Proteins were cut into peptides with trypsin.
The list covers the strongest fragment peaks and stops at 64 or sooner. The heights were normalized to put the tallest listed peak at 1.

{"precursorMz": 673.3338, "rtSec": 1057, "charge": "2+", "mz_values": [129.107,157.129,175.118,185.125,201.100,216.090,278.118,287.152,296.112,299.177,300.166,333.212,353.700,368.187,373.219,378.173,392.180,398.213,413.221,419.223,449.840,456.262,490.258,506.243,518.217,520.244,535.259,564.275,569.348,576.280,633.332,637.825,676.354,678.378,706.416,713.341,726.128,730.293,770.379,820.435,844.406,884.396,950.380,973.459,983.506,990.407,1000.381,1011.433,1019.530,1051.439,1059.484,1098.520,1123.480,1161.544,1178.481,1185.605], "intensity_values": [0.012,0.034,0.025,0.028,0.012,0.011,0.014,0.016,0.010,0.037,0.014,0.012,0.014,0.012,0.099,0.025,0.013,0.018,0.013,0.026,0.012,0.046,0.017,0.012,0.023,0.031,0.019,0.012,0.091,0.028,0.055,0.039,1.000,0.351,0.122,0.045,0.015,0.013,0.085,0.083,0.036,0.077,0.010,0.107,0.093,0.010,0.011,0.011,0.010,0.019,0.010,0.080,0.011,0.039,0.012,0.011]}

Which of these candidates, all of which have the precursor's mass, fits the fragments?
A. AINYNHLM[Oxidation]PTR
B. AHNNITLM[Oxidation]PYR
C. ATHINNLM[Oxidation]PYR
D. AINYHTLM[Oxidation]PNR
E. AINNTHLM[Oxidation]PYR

(A)
b and y ions that find a matching peak: 9 for A, 2 for B, 2 for C, 4 for D and 5 for E.

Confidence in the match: confident, 98%
Explained peaks: y1 at 175.12, b3 at 299.18, y3 at 373.22, b5 at 576.28, y5 at 633.33, y10++ at 637.83, b6 at 713.34, b8 at 973.46, y8-CH4SO at 983.51, y9 at 1161.54